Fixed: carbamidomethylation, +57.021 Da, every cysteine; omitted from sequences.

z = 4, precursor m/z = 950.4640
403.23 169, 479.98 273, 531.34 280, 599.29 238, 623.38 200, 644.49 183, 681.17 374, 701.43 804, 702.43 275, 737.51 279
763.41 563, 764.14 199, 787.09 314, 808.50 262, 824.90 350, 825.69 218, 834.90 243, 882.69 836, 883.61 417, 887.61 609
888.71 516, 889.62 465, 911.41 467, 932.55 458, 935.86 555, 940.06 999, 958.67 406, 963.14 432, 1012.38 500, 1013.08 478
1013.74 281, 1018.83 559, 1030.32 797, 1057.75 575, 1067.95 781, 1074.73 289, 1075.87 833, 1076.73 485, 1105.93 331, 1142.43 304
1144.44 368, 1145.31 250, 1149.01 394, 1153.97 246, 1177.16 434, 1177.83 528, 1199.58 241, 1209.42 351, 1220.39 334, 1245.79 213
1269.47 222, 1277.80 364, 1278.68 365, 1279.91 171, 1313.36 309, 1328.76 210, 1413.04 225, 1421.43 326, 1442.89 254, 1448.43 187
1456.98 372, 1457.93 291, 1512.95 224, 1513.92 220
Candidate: (carb)-NLSQILSDREEIAHNMQSTLDDATDAWGIKVER
Confidence in the match: 70%
Also possible: something unlisted (30%)
Measured neutral mass: 3797.827 Da
Matched peaks:
| m/z | ion |
|---|---|
| 403.23 | y3 |
| 531.34 | y4 |
| 644.49 | y5 |
| 701.43 | y6 |
| 887.61 | y7 |
| 958.67 | y8 |
| 479.98 | y8^2+ |
| 1245.79 | y11 |
| 623.38 | y11^2+ |
| 1018.83 | y18^2+ |
| 1075.87 | y19^2+ |
| 1144.44 | y20^2+ |
| 763.41 | y20^3+ |
| 787.09 | y21^3+ |
| 1067.95 | y28^3+ |
| 1177.16 | y31^3+ |
| 599.29 | b5 |
| 1199.58 | b10 |
| 1328.76 | b11 |
| 1512.95 | b13 |
| 882.69 | b15^2+ |
| 1012.38 | b17^2+ |
| 1220.39 | b21^2+ |
| 1277.80 | b22^2+ |
| 1313.36 | b23^2+ |
| 1421.43 | b25^2+ |
| 1456.98 | b26^2+ |
| 702.43 | y6 M+1 |
| 1513.92 | b13 M+1 |

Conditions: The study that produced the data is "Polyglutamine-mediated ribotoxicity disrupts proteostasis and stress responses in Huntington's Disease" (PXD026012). The study covers Homo sapiens and Mus musculus. Conditions of this sample: method: CID, ion trap MS/MS peak list (MaxQuant). Digestion protease: trypsin. Fragment m/z values are accurate only to about 0.5.